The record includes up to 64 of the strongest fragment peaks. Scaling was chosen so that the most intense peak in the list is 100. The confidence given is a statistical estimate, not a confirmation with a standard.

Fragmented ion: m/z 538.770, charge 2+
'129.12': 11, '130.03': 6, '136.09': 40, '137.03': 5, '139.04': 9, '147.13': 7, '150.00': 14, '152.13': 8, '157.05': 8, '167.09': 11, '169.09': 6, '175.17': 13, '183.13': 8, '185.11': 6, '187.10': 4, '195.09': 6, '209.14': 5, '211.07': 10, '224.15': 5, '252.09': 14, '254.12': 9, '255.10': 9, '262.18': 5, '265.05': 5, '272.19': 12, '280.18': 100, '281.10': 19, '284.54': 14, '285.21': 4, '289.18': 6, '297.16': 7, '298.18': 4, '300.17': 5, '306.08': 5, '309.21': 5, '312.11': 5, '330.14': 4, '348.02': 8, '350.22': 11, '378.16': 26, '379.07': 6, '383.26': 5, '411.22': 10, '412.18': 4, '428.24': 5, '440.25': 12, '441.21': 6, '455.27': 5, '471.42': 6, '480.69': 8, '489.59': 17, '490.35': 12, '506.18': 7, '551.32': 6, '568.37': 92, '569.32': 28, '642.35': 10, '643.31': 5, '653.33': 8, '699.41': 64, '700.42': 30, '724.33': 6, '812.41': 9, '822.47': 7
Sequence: S[+79.9663]PLMPAKPR
Certainty: confident, 99%
PTMs: phosphorylation on S1 | Chemical formula: C44H78N13O14PS | Monoisotopic mass: 1075.5250 Da | Explained intensity: 55% | Backbone bonds with an ion: 7 of 8
Fragment ions: y1-H2O = 157.05, b2-H3PO4 = 167.09, y1 = 175.17, y2-H2O = 254.12, b2 = 265.05, y2 = 272.19, b3-H3PO4 = 280.18, a3 or y6++ = 350.22, b3 = 378.16, b3 isotope = 379.07, y3-NH3 = 383.26, b4-H3PO4 = 411.22, y8++ = 455.27, y4 = 471.42, y5-NH3 = 551.32, y5 = 568.37, y5 isotope = 569.32, y6 = 699.41, y6 isotope = 700.42, y7 = 812.41

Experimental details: Sample source (organism): Mus musculus. Instrument = Orbitrap Fusion Lumos. Fragment tolerance: 0.5 m/z.